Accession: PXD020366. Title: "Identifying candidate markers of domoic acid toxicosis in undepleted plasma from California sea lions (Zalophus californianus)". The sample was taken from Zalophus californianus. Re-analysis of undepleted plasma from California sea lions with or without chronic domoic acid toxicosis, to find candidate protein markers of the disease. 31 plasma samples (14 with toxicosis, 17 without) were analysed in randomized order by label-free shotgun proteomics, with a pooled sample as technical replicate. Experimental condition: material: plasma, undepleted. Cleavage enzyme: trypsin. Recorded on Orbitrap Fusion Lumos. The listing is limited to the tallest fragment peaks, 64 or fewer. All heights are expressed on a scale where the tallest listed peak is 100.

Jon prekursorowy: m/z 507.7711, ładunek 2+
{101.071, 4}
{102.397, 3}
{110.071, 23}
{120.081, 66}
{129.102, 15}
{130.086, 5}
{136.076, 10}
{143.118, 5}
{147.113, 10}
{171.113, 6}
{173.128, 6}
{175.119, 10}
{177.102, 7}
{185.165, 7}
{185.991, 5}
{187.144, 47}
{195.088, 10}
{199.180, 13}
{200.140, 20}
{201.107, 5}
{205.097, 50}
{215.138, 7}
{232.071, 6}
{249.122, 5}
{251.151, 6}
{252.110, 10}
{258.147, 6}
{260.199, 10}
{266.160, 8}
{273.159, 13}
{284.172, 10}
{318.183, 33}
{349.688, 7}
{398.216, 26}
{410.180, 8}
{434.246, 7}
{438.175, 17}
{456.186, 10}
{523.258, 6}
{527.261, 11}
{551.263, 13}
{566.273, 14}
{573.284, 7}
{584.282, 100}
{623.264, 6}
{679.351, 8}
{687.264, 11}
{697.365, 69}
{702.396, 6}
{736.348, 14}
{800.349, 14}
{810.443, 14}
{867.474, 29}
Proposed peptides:
  FGLLGEGGHK: 0.99
Modifications: none
Molecular formula: C46H71N13O13
Calculated mass: 1013.5294 Da
Mass error: -1.8 ppm
Bond coverage: 8 of 9
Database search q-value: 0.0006
Order not fixed by the main ion series: none
Marked peaks:
{101.071, 4} ?
{102.397, 3} ?
{110.071, 23} immonium H
{120.081, 66} immonium F
{129.102, 15} y1-18
{130.086, 5} y1-17
{136.076, 10} ?
{143.118, 5} int. GL-28
{147.113, 10} y1
{171.113, 6} int. GL
{173.128, 6} ?
{175.119, 10} ?
{177.102, 7} a2
{185.165, 7} ?
{185.991, 5} ?
{187.144, 47} ?
{195.088, 10} int. GH
{199.180, 13} ?
{200.140, 20} ?
{201.107, 5} ?
{205.097, 50} b2
{215.138, 7} ?
{232.071, 6} ?
{249.122, 5} ?
{251.151, 6} ?
{252.110, 10} int. GGH
{258.147, 6} ?
{260.199, 10} ?
{266.160, 8} y2-18
{273.159, 13} ?
{284.172, 10} y2
{318.183, 33} b3
{349.688, 7} ?
{398.216, 26} y4
{410.180, 8} ?
{434.246, 7} y9^2
{438.175, 17} ?
{456.186, 10} ?
{523.258, 6} ?
{527.261, 11} y5
{551.263, 13} ?
{566.273, 14} y6-18
{573.284, 7} ?
{584.282, 100} y6
{623.264, 6} ?
{679.351, 8} y7-18
{687.264, 11} ?
{697.365, 69} y7
{702.396, 6} ?
{736.348, 14} ?
{800.349, 14} ?
{810.443, 14} y8
{867.474, 29} y9